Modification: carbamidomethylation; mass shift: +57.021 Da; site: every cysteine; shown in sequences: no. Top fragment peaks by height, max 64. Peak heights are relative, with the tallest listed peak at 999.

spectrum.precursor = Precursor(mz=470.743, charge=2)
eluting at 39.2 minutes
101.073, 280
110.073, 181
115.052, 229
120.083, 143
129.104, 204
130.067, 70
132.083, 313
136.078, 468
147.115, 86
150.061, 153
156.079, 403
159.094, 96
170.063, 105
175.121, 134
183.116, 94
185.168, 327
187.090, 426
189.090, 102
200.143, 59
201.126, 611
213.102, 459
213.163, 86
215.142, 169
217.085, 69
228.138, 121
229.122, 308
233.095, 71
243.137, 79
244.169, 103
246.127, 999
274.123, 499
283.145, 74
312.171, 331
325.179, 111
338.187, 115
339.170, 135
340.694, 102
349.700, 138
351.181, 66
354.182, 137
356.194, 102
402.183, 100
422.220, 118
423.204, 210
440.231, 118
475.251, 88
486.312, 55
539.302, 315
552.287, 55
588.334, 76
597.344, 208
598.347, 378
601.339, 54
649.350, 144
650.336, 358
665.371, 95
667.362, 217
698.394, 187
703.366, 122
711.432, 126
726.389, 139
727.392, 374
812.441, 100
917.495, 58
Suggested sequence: SWQVQVGH
Reliability: secure
Could also be: nothing close
PTMs: none
Molecular formula: C42H61N13O12
Matched intensity: 38%
Bonds covered: 6 of 7
Protein: Endonuclease MutS2 (mutSB, A0A1D2L830)
Position in protein: 665-672
Species: Brochothrix thermosphacta
Neutral mass: 939.471 Da
Peptide ends: one end was not made by the enzyme
What each peak is: a2 = 246.127, b2 = 274.123, y2 = 213.102, y1 = 156.079, y6-NH3 = 650.336, y3 = 312.171, y5 = 539.302, Q immonium = 101.073, y6 = 667.362, y4-NH3 = 423.204, H immonium = 110.073, y4 = 440.231, y4-H2O = 422.220, b3 = 402.183, W immonium = 159.094

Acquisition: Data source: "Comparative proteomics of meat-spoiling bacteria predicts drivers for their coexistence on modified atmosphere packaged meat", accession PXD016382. Proteins were digested with trypsin. Fragment spectra were generated by HCD and measured on Q Exactive HF-X.